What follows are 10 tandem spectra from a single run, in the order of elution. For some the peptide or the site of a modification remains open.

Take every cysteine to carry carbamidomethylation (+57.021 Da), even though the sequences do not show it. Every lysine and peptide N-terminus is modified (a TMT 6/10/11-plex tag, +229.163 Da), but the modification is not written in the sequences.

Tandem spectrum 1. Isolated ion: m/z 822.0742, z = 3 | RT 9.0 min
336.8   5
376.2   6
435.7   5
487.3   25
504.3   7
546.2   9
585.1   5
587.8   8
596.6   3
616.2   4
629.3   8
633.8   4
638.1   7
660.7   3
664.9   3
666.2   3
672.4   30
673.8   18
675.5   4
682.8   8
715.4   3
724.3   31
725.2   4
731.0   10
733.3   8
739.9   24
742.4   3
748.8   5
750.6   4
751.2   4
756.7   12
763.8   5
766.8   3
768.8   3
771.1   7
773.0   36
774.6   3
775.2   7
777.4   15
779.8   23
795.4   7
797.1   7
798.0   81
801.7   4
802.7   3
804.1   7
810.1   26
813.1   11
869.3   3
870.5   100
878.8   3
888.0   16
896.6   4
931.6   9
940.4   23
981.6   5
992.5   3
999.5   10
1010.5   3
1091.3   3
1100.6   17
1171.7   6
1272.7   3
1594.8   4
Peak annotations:
376.2 → y1
435.7 → y6(2+)
487.3 → y2-17 or b3-98
504.3 → y2
546.2 → b8(2+)
585.1 → b3
587.8 → b9-18(2+)
633.8 → b11-98(2+)
672.4 → y4
673.8 → b11-18(2+)
682.8 → b11(2+)
724.3 → b12-18(2+)
733.3 → b12(2+)
742.4 → y12-18(2+)
748.8 → b13-98(2+)
779.8 → y13(2+)
798.0 → b13(2+)
870.5 → y6
888.0 → b15-18(2+)
896.6 → b16-98(2+)
931.6 → y16-18(2+)
940.4 → y16(2+)
981.6 → y7-18
999.5 → y7
1100.6 → y8
1171.7 → y9
1272.7 → y10
1594.8 → b13
Candidate: SS[+79.9663]TPSHGQTTATEPTPAQK
Match probability: 40%
Alternatives: S[+79.9663]STPSHGQTTATEPTPAQK, probability 25%; SST[+79.9663]PSHGQTTATEPTPAQK, probability 25%; SSTPS[+79.9663]HGQTTATEPTPAQK, probability 5%
The peaks do not settle the modification site.
Species: Homo sapiens

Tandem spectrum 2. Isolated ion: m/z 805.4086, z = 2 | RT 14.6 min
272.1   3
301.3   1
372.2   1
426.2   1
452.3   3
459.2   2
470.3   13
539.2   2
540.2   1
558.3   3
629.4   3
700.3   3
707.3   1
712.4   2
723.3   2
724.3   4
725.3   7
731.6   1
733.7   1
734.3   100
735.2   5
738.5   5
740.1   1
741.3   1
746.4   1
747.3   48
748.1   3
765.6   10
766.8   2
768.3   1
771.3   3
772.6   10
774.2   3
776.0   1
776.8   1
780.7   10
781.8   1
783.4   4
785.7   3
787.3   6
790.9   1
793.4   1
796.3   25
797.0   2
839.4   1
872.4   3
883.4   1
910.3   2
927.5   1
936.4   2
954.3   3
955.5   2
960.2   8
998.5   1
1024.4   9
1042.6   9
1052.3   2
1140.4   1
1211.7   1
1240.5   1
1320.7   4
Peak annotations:
272.1 → y2
452.3 → y4-18
470.3 → y4
558.3 → b4
629.4 → b5
700.3 → b6
738.5 → y6
771.3 → b7
796.3 → parent-18(2+)
872.4 → b8
883.4 → y9-98
954.3 → y10-98
1042.6 → b10-98
1211.7 → y13-98
1320.7 → b12-18
Candidate: AASVAAATTS[+79.9663]PTPR
Match probability: 95%
Theoretical neutral mass: 1608.8075 Da
Bond coverage: 7 of 13
Species: Homo sapiens

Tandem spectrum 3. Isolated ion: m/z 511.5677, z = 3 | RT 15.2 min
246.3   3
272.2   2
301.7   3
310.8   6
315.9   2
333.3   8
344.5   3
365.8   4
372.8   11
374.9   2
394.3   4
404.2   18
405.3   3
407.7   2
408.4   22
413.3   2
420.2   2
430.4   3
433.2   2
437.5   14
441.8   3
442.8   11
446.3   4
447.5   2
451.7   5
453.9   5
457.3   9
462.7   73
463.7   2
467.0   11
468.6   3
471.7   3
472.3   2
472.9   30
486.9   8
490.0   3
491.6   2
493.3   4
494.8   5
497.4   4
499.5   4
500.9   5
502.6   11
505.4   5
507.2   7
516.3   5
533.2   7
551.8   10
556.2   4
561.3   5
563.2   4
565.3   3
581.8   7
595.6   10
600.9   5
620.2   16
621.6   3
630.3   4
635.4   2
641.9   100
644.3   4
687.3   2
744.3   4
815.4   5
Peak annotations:
333.3 → y3
372.8 → b6-98(2+)
404.2 → y4
405.3 → y4+i
408.4 → b7-98(2+)
457.3 → b7(2+)
533.2 → y5
551.8 → b10-98(2+)
595.6 → b11-98(2+)
620.2 → y6
630.3 → b4-98
687.3 → b5-98
744.3 → b6-98
815.4 → b7-98
Candidate: S[+79.9663]PSFGGASEASAR
Match probability: 75%
Alternatives: SPS[+79.9663]FGGASEASAR, probability 10%
The peaks do not settle the modification site.
Species: Homo sapiens

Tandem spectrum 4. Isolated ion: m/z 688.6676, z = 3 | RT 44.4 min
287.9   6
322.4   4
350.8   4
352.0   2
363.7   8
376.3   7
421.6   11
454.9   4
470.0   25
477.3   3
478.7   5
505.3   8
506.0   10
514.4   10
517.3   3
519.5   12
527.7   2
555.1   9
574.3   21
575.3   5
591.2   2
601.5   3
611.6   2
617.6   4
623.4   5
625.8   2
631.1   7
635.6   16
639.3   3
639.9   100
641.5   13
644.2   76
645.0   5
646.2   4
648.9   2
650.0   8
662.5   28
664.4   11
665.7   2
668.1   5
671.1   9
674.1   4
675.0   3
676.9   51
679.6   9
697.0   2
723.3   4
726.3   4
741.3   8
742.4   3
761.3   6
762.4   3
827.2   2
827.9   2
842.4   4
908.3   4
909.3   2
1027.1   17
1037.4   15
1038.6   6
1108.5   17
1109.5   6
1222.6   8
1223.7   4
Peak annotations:
376.3 → y1
421.6 → y5(2+)
477.3 → y2
478.7 → y6(2+)
505.3 → y7-18(2+)
514.4 → y7(2+)
517.3 → b3
519.5 → b7(2+)
555.1 → b8(2+)
574.3 → y3
575.3 → y3+i
662.5 → b10(2+)
697.0 → b11-98(2+)
723.3 → y4-18
741.3 → y4
742.4 → y4+i
761.3 → b5
762.4 → b5+i
842.4 → y5
908.3 → b6
909.3 → b6+i
1037.4 → b7
1038.6 → b7+i
1108.5 → b8
1109.5 → b8+i
1222.6 → b9
1223.7 → b9+i
Candidate: STVEDFEANTS[+79.9663]PTK
Match probability: 99%
Theoretical neutral mass: 2062.9866 Da
Bond coverage: 10 of 13
Species: Homo sapiens

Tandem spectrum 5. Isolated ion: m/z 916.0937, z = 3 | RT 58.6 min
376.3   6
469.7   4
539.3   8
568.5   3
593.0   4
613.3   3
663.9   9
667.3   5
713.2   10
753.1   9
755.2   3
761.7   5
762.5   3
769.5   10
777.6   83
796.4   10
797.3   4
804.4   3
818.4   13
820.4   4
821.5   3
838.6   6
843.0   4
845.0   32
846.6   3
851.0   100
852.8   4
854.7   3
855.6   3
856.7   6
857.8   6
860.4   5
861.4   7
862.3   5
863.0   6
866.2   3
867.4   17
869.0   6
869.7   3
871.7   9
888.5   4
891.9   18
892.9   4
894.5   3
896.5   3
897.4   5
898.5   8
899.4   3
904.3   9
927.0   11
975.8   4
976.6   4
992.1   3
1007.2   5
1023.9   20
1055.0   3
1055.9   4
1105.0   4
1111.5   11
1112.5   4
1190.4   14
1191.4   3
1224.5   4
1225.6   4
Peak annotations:
376.3 → y1
539.3 → y2
613.3 → b4-98
667.3 → y3
713.2 → b12-98(2+)
753.1 → b12-18(2+) or b12-17(2+)
769.5 → b13-98(2+)
796.4 → y4
797.3 → y4+i
818.4 → b13(2+)
927.0 → b16-98(2+)
1111.5 → y7
1112.5 → y7+i
1224.5 → y8
Candidate: RTGS[+79.9663]NIS[+79.9663]GASSDISLDEQYK
Match probability: 30%
Alternatives: RT[+79.9663]GSNIS[+79.9663]GASSDISLDEQYK, probability 15%; RTGS[+79.9663]NISGASS[+79.9663]DISLDEQYK, probability 10%; RTGS[+79.9663]NISGAS[+79.9663]SDISLDEQYK, probability 10%
The peaks do not settle the modification site.

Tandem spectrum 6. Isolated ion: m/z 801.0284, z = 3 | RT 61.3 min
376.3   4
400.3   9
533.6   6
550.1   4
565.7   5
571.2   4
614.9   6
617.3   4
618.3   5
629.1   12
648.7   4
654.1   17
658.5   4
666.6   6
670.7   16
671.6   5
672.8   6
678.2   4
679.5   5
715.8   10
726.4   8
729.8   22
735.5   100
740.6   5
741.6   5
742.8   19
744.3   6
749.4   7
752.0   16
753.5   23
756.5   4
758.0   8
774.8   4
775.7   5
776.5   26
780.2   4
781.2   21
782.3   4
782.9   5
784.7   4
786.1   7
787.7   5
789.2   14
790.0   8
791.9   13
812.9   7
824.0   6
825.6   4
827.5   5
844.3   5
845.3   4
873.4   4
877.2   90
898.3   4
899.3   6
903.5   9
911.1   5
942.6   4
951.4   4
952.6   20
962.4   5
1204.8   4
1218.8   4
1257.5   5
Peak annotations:
565.7 → b9-98(2+)
571.2 → b4
654.1 → b5-98
666.6 → b11-98(2+)
715.8 → b11(2+)
752.0 → b5
776.5 → y13(2+) or y14-98(2+)
789.2 → b12(2+)
952.6 → b16-98(2+)
962.4 → b7
Candidate: GGLNT[+79.9663]PLHESDFSGVT[+79.9663]PQR
Match probability: 95%
Theoretical neutral mass: 2400.0715 Da
Bond coverage: 5 of 18
Species: Homo sapiens

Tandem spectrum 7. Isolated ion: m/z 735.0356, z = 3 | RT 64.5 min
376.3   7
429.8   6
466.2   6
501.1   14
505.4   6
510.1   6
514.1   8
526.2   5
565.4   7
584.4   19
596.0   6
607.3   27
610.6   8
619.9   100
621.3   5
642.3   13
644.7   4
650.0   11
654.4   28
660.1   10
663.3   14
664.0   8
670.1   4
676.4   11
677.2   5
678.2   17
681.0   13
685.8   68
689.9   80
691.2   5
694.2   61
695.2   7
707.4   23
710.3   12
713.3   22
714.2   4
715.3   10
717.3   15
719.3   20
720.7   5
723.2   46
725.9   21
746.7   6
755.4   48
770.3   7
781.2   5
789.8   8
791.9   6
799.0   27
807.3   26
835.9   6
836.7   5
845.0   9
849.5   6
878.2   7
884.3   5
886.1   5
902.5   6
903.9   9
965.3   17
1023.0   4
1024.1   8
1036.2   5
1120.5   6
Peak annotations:
510.1 → y4
584.4 → b10(2+)
607.3 → y5
619.9 → b11(2+)
642.3 → b4
654.4 → b12-18(2+)
663.3 → b12(2+)
689.9 → b13-18(2+)
694.2 → y6
695.2 → y6+i
713.3 → b5
714.2 → b5+i
717.3 → y14(2+)
755.4 → b14(2+)
770.3 → b6
781.2 → y16(2+)
789.8 → b15-18(2+)
799.0 → b15(2+)
807.3 → y7
849.5 → b7-18
965.3 → y9
Candidate: ALEVAGPDGQASAISPAS[+79.9663]PR
Match probability: 98%
Theoretical neutral mass: 2202.0885 Da
Bond coverage: 10 of 19
Species: Homo sapiens

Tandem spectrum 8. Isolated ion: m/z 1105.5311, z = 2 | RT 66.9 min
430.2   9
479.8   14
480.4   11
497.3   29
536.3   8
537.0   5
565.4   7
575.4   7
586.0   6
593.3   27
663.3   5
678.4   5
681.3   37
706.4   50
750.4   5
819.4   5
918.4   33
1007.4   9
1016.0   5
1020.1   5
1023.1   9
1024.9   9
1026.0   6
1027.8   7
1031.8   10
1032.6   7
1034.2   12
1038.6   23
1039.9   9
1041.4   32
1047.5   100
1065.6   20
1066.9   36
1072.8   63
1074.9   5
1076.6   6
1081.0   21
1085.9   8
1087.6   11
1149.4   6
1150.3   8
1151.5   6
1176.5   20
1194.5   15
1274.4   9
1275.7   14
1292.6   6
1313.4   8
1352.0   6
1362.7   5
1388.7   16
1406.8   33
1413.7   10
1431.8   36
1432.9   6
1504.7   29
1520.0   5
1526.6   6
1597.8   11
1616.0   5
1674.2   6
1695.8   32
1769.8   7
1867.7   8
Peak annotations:
430.2 → b2
497.3 → y4
565.4 → a3
575.4 → b3-18
593.3 → b3
663.3 → y6-18
678.4 → a4
681.3 → y6
706.4 → b4
750.4 → y7-98
918.4 → b6
1034.2 → y9
1047.5 → b7
1065.6 → y10-98
1176.5 → b8
1194.5 → y11-98
1274.4 → y11-18
1275.7 → b9
1292.6 → y11
1362.7 → b10
1406.8 → y13-98
1431.8 → b11-98
1432.9 → b11-98+i
1504.7 → y13
1616.0 → b13-98
1695.8 → b13-18
1769.8 → y16-98
1867.7 → y16
Candidate: ISYIPDEEVSS[+79.9663]PSPPQR
Match probability: 95%
Theoretical neutral mass: 2209.0507 Da
Bond coverage: 11 of 16
Species: Homo sapiens

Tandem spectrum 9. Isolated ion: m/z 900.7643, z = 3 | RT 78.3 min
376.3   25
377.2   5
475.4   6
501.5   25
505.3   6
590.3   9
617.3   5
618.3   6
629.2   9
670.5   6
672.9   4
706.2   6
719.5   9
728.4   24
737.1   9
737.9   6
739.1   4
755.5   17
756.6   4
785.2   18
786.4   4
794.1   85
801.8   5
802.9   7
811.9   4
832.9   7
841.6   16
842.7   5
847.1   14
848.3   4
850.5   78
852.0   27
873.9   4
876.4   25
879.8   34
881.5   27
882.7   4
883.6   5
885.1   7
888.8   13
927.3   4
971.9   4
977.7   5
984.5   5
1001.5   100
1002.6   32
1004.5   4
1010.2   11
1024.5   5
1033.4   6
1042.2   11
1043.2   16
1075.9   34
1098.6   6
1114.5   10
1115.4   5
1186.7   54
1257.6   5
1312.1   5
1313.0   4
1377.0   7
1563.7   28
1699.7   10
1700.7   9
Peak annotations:
376.3 → y1
377.2 → y1+i
501.5 → y7(2+)
505.3 → y2
618.3 → y3
629.2 → b10(2+)
672.9 → b11(2+)
728.4 → b4 or b12-18(2+)
737.1 → b12(2+)
785.2 → b13-18(2+) or b13-17(2+)
794.1 → b13(2+)
841.6 → b14-18(2+)
850.5 → b14(2+)
927.3 → b6
1001.5 → y7
1002.6 → y7+i
1024.5 → b7-18
1042.2 → b7 or b18(2+)
1098.6 → b19(2+)
1114.5 → y8
1115.4 → y8+i
1186.7 → b9
1257.6 → b10
1699.7 → b14
1700.7 → b14+i
Candidate: S[+79.9663]PSM[+15.9949]AQDSGASELLPNGDLEK
Match probability: 65%
Alternatives: SPS[+79.9663]M[+15.9949]AQDSGASELLPNGDLEK, probability 20%; SPSM[+15.9949]AQDS[+79.9663]GASELLPNGDLEK, probability 10%
The peaks do not settle the modification site.
Species: Homo sapiens

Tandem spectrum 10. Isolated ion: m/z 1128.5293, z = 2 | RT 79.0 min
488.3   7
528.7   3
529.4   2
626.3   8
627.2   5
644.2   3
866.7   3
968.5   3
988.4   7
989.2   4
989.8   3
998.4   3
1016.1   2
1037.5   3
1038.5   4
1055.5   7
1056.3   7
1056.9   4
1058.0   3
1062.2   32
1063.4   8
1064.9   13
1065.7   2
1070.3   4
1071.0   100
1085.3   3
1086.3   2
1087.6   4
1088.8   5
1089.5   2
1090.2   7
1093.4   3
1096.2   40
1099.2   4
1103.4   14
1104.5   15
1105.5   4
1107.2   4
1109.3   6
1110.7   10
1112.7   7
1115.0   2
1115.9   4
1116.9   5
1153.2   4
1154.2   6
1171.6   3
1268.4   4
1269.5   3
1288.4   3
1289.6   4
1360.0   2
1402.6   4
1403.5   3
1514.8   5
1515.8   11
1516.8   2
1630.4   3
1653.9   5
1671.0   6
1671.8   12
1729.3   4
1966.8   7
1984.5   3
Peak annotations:
488.3 → y4
644.2 → y6-98
968.5 → y8
988.4 → b7
989.2 → b7+i
1055.5 → y10-98
1085.3 → b8-18
1103.4 → b8
1268.4 → y11
1269.5 → y11+i
1288.4 → b10
1514.8 → b12
1966.8 → b16
Candidate: LLSSNEDDANILSS[+79.9663]PTDR
Match probability: 75%
Alternatives: LLSSNEDDANILS[+79.9663]SPTDR, probability 10%
The peaks do not settle the modification site.
Species: Homo sapiens

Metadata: organism=Homo sapiens. Recorded for this sample: strain: HEK293T; material: cells; extract: phosphopeptide enrichment (Fe-NTA); fraction: 4. Cleavage enzyme: trypsin. Acquisition details: instrument Orbitrap Fusion Lumos, fragmentation CID. Fragment tolerance: 0.5 m/z.